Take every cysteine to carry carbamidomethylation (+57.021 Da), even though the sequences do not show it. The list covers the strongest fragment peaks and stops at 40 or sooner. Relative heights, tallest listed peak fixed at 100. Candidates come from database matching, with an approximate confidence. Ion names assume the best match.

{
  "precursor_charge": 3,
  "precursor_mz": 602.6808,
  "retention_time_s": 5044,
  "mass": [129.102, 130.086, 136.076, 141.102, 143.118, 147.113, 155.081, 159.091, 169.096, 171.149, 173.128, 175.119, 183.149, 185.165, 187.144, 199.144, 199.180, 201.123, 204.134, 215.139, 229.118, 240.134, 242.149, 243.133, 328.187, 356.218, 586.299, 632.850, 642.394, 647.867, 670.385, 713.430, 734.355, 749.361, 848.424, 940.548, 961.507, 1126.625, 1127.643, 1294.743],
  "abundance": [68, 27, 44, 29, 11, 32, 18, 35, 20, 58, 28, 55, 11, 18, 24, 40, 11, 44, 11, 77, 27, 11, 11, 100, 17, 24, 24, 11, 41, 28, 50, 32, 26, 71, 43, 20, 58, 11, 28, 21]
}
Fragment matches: {"129.102": "y1-H2O", "130.086": "y1-NH3", "147.113": "y1", "159.091": "imm W", "171.149": "a2", "199.144": "b2", "240.134": "internal APA", "328.187": "b3", "642.394": "y5", "647.867": "y11 2+", "713.430": "y6"}
Ranking:
- VVEIAPAWNLAPELRK: 99%
PTMs: none
Elemental formula: C84H136N22O22
Calculated monoisotopic mass: 1805.0200 Da
Cleavages seen: 6 of 15
From protein: Pyruvate carboxylase (PANT1444_LOCUS3709, A0A7S0HFK9)
Protein positions: 273-288
Residues the ladder does not order: I4-A5, P6-L10, P12-R15

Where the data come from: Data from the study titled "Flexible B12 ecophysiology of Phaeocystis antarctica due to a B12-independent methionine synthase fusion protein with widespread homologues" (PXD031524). The sample was prepared from Phaeocystis antarctica. Cleaved with trypsin. The spectra were recorded on Q Exactive.